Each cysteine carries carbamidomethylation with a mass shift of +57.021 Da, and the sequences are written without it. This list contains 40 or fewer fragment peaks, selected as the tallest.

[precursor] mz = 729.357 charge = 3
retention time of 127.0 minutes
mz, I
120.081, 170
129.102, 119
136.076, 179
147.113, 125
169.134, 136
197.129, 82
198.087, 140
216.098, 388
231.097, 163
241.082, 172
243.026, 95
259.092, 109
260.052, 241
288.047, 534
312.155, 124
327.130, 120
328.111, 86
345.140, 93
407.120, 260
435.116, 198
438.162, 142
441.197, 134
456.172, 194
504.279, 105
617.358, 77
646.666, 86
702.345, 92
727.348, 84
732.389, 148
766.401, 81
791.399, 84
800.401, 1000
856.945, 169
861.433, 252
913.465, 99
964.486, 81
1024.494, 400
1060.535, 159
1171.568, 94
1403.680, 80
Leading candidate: EESQIPVDEVFFHRYYK (99%)
Monoisotopic mass: 2185.0480 Da | Matched intensity: 62% | Bond coverage: 8 of 16 | Source protein: CCAAT/enhancer-binding protein zeta (CEBPZ, Q03701) | Species: Homo sapiens
Ions assigned: 120.081 F immonium; 129.102 y1-18; 136.076 Y immonium; 147.113 y1; 169.134 internal-PV-28; 197.129 internal-PV; 198.087 internal-SQ-18; 216.098 internal-SQ; 231.097 a2; 241.082 b2-18; 259.092 b2; 312.155 internal-PVD; 327.130 internal-ESQ-18; 328.111 b3-18; 345.140 internal-ESQ; 441.197 internal-PVDE; 456.172 b4-18; 702.345 y10(2+); 766.401 y5; 791.399 y12-18(2+); 800.401 y12(2+); 856.945 y13(2+); 913.465 y6; 964.486 y15(2+); 1060.535 y7; 1403.680 y10

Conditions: The sample originates from Homo sapiens. Sample details: method: Q Exactive, LC-MS/MS. Digestion protease: trypsin. Spectra were acquired by HCD fragmentation.